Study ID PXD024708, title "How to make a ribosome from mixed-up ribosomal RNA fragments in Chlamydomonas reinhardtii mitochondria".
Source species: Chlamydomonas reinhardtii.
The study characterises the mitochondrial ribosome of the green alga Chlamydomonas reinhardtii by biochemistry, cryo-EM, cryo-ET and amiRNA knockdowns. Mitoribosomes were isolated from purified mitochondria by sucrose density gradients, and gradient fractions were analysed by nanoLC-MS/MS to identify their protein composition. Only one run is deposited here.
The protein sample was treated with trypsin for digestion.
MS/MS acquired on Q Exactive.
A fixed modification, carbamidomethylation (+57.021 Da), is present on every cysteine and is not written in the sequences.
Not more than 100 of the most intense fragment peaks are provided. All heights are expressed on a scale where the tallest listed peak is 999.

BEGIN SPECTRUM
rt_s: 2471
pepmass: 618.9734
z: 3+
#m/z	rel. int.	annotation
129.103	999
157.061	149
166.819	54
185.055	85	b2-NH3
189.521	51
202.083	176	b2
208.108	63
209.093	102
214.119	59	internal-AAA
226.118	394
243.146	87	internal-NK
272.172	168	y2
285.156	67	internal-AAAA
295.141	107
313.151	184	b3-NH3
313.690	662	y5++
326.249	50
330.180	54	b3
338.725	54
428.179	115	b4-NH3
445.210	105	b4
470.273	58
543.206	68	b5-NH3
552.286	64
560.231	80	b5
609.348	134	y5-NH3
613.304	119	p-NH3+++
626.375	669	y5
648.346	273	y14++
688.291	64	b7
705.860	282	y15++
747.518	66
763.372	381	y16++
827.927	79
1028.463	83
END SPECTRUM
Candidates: {"SNKDDGAAAAAAADPTRPR": "high"}
PTMs: none
Chemical formula: C74H123N27O29
Precursor mass error: +0.2 ppm
Share of listed intensity explained: 62%
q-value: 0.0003
Neutral mass: 1853.898 Da